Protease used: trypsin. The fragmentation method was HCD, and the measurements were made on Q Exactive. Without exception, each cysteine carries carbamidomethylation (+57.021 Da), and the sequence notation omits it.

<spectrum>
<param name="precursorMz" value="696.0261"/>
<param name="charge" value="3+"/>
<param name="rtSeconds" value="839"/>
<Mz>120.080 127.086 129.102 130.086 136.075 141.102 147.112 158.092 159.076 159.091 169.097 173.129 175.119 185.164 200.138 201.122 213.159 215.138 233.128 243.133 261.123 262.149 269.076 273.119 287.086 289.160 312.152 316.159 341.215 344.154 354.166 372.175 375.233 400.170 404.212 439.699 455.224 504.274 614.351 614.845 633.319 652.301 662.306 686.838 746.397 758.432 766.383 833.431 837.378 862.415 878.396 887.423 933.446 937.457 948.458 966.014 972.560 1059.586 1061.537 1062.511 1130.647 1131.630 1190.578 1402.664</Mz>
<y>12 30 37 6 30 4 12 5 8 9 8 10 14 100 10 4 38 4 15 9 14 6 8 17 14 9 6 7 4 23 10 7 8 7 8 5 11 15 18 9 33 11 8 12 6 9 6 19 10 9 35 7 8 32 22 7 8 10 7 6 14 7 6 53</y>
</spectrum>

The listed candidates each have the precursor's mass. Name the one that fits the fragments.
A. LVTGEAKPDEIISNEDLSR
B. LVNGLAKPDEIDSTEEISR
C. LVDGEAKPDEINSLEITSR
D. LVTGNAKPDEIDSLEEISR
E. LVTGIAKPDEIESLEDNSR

Best fit: D

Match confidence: secure, 99%
Explained peaks: 158.092 = y1-NH3, 175.119 = y1, 185.164 = a2, 213.159 = b2, 262.149 = y2, 273.119 = internal TGN, 344.154 = internal TGNA, 354.166 = internal LEE-H2O, 372.175 = internal LEE, 375.233 = y3, 504.274 = y4, 633.319 = y5, 746.397 = y6, 833.431 = y7, 937.457 = y17 2+, 948.458 = y8, 1061.537 = y9, 1190.578 = y10, 1402.664 = y12